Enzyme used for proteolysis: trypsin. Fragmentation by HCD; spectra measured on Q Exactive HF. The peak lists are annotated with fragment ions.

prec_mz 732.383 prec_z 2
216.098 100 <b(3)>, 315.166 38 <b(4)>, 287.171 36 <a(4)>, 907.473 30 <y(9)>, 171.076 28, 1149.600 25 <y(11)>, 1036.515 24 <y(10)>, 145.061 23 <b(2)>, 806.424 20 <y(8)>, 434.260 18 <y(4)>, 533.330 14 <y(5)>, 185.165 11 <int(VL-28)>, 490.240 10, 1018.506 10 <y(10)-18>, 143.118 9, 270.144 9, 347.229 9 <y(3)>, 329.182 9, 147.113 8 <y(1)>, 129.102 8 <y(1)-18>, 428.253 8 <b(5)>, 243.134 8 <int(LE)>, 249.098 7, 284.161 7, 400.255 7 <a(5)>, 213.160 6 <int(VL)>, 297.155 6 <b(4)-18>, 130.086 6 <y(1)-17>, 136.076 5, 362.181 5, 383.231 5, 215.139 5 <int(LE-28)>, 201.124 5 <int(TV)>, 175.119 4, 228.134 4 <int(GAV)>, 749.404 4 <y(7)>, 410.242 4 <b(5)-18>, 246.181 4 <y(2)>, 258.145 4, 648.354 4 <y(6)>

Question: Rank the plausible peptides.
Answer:
#1 SGAVLETGTDVSTVK	99%

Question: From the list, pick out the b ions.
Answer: b2, b3, b4 and b5.

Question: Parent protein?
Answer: Quinone oxidoreductase-like protein 2 (Cryzl2, Q3UNZ8), residues 90 to 104.

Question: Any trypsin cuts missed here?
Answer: No missed sites.

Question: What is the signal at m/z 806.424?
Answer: The peak at m/z 806.424 comes from y(8), that is, the last 8 residues (GTDVSTVK), charge 1+.